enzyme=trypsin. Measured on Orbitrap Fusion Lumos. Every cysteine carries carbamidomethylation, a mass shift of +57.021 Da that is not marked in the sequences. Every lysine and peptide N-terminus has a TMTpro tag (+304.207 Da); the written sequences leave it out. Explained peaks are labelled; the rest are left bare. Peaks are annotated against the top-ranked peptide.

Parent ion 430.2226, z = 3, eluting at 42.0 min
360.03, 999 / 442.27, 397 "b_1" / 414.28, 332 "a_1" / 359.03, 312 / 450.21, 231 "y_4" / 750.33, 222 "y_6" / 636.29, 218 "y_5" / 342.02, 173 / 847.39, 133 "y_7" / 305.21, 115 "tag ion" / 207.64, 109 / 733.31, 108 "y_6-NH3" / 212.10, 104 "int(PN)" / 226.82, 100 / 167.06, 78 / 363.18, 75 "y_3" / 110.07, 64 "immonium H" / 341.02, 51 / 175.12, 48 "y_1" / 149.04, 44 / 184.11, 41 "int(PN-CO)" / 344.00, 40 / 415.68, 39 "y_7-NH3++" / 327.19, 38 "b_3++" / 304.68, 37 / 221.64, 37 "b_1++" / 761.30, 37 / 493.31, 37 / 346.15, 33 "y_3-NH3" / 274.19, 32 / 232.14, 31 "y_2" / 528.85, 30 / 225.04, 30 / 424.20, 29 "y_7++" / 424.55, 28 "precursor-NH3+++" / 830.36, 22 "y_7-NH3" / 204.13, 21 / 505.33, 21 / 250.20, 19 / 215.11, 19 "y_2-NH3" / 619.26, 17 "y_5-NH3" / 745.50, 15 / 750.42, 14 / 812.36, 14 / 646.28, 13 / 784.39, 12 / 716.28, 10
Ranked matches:
#1 HPNWSMGR (secure)
Molecular formula: C50[13C]7H86N16[15N]2O14S | Calculated monoisotopic mass: 1287.6467 Da | Matched intensity: 51% | Bond coverage: 7 of 7 | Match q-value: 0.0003 | Precursor neutral mass: 1287.646 Da